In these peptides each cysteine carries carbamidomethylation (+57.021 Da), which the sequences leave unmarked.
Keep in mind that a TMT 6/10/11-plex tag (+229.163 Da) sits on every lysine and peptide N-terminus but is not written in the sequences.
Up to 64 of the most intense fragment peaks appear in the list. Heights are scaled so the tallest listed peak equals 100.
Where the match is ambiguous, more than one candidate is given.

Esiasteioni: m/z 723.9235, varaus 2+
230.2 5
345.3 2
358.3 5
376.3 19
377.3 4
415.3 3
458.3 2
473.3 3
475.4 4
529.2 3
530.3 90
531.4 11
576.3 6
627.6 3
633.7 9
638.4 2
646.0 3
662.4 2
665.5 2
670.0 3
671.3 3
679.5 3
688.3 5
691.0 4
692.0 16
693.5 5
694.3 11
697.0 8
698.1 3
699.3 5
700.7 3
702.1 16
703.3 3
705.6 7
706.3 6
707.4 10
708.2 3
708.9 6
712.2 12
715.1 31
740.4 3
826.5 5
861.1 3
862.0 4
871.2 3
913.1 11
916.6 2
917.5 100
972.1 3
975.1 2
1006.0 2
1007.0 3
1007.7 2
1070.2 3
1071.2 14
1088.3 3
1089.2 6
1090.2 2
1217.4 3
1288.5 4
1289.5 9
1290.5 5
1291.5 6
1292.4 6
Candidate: QGDPIMTVK [99%]
Modified residues: only the fixed ones
Formula: C58[13C]8H113N13[15N]2O18S
Theoretical neutral mass: 1445.8318 Da
Backbone bonds with an ion: 6 of 8
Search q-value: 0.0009
Protein: Tectonic-2 (TCTN2, Q96GX1)
Species: Homo sapiens
Observed mass: 1445.832 Da
Peak assignments:
230.2 5 unknown
345.3 2 unknown
358.3 5 unknown
376.3 19 y1
377.3 4 y1 isotope
415.3 3 b2
458.3 2 y2-NH3
473.3 3 unknown
475.4 4 y2
529.2 3 unknown
530.3 90 b3
531.4 11 b3 isotope
576.3 6 y3
627.6 3 unknown
633.7 9 unknown
638.4 2 unknown
646.0 3 unknown
662.4 2 unknown
665.5 2 unknown
670.0 3 unknown
671.3 3 unknown
679.5 3 unknown
688.3 5 unknown
691.0 4 unknown
692.0 16 unknown
693.5 5 unknown
694.3 11 unknown
697.0 8 unknown
698.1 3 unknown
699.3 5 unknown
700.7 3 unknown
702.1 16 unknown
703.3 3 unknown
705.6 7 unknown
706.3 6 unknown
707.4 10 y4
708.2 3 y4 isotope
708.9 6 unknown
712.2 12 unknown
715.1 31 parent-H2O²⁺
740.4 3 b5
826.5 5 unknown
861.1 3 unknown
862.0 4 unknown
871.2 3 unknown
913.1 11 unknown
916.6 2 unknown
917.5 100 y6
972.1 3 unknown
975.1 2 unknown
1006.0 2 unknown
1007.0 3 unknown
1007.7 2 unknown
1070.2 3 unknown
1071.2 14 unknown
1088.3 3 unknown
1089.2 6 unknown
1090.2 2 unknown
1217.4 3 unknown
1288.5 4 unknown
1289.5 9 unknown
1290.5 5 unknown
1291.5 6 unknown
1292.4 6 unknown

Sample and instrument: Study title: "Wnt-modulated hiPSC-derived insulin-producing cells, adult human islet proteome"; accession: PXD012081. The sample was obtained from Homo sapiens. Conditions of this sample: run type: fraction series; material: hiPSC-derived pancreatic endocrine cells and adult pancreatic islets (mixed in TMT pool); extract: basic pH reversed-phase peptide fraction. The proteins were cleaved with trypsin. Fragmentation: CID; instrument: Orbitrap Fusion. Low-resolution MS/MS; allow 0.5 m/z on fragment masses.